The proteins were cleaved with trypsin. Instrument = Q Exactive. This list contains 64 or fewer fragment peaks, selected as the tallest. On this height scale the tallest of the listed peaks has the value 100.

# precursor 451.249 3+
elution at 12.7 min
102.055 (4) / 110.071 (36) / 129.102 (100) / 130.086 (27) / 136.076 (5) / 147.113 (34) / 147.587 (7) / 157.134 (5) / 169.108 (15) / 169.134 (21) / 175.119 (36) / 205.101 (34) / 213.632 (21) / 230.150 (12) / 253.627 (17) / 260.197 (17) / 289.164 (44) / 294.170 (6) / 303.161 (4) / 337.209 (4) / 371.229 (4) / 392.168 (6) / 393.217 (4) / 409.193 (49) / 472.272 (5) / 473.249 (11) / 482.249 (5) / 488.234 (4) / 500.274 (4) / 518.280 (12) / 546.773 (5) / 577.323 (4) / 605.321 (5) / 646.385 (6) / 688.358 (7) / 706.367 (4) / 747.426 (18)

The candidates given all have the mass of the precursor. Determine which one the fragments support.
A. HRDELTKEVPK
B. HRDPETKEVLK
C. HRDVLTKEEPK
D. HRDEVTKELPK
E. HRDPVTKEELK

E, which is HRDPVTKEELK.

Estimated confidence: high
Fragment matches:
102.055 → Imm-E
110.071 → Imm-H
129.102 → y1-18
130.086 → y1-17
147.113 → y1
147.587 → b2^2
205.101 → b3^2
230.150 → TK internal
253.627 → b4^2
260.197 → y2
294.170 → b2
303.161 → b5^2
371.229 → y3-18
392.168 → b3-17
409.193 → b3
472.272 → y8^2
473.249 → b8-18^2
482.249 → b8^2
488.234 → b4-18
500.274 → y4-18
518.280 → y4
546.773 → b9^2
577.323 → a5
605.321 → b5
646.385 → y5
688.358 → b6-18
706.367 → b6
747.426 → y6